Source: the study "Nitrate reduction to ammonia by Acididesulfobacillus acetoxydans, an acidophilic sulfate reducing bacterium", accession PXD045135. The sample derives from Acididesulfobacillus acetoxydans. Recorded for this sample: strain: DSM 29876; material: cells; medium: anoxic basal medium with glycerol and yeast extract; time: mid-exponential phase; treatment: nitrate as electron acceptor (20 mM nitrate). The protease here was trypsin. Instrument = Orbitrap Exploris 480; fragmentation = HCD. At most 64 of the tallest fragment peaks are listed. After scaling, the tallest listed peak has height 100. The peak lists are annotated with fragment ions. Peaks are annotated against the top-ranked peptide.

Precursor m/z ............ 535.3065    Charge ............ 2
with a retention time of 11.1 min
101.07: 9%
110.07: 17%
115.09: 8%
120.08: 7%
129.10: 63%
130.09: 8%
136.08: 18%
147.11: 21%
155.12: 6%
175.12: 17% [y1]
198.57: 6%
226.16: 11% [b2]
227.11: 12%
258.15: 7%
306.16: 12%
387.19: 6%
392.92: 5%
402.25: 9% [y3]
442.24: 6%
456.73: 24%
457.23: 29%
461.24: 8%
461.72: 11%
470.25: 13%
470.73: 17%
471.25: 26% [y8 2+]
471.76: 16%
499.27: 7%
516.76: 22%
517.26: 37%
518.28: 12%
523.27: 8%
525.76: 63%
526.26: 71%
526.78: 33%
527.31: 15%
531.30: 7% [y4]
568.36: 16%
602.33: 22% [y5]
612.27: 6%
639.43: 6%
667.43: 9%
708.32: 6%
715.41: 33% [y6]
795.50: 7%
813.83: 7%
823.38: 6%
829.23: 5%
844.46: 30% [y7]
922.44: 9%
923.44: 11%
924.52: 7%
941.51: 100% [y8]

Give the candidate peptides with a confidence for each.
1. KPELAELNR (high)

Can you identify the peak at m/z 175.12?
Peak m/z 175.12 -> y1: the last residue (R), charge 1+.

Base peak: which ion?
The peak at m/z 941.51 comes from y8, that is, the last 8 residues (PELAELNR), charge 1+.